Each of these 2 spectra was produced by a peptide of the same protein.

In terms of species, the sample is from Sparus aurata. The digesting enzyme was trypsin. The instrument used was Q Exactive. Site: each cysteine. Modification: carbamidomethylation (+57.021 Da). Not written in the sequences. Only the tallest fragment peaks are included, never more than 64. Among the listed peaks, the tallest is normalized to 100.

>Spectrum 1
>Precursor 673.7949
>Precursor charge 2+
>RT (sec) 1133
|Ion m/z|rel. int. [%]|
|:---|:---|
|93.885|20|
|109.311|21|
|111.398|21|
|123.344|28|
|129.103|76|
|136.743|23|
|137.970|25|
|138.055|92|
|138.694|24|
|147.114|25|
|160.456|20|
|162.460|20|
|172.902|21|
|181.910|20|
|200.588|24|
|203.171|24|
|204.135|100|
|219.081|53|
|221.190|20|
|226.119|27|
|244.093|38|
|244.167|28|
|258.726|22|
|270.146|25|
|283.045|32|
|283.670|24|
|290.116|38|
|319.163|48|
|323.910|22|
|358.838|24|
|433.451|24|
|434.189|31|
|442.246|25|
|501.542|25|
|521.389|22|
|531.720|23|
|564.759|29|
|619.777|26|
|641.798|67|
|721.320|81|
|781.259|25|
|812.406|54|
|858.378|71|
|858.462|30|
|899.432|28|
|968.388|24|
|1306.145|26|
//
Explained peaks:
y1 +K	147.114
y2 +G	204.135
y3 +D	319.163
y4 +D	434.189
y7 +GMV	721.320
y8 +H	858.378
y11^2 +AAQ	564.759
b2 +AM[+15.9949]	219.081
b3 +A	290.116
y1-H2O	129.103
b3-CH4SO	226.119
parent-CH4SO^2	641.798
Ranked matches:
1. AM[+15.9949]AAQHGMVDDGK	confident, 99%

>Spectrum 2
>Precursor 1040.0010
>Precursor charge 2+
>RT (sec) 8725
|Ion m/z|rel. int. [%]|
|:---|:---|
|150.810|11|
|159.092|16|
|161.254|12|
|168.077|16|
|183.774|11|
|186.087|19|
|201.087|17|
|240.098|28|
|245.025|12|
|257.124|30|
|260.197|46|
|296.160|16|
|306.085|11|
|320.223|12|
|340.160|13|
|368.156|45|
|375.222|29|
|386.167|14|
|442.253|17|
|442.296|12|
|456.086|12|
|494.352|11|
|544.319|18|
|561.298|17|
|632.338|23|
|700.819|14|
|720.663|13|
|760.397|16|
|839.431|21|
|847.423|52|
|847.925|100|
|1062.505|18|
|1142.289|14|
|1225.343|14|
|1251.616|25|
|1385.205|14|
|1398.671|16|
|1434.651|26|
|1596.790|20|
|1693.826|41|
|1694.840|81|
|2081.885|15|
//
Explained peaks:
y2 +LK	260.197
y3 +D	375.222
y4 +W	561.298
y5 +A	632.338
y6 +Q	760.397
y10	1251.616
y11 +F	1398.671
y13 +PT	1596.790
y14 +P	1693.826
y14^2	847.423
b2 +QG	186.087
b3 +A	257.124
b4 +E	386.167
b2-H2O	168.077
b3-NH3	240.098
b4-H2O	368.156
int(AE)	201.087
int(PPT)	296.160
imm(W)	159.092
y14^2+i	847.925
y14+i	1694.840
Ranked matches:
1. QGAEPPTFTGWFQAWDLK	confident, 99%

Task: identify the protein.
Scinderin like b (scinlb, A0A671XT38).

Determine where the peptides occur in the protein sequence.
AMAAQHGMVDDGK (429-441), QGAEPPTFTGWFQAWDLK (745-762).

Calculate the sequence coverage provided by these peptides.
Out of 784 residues, 31; that is 4%.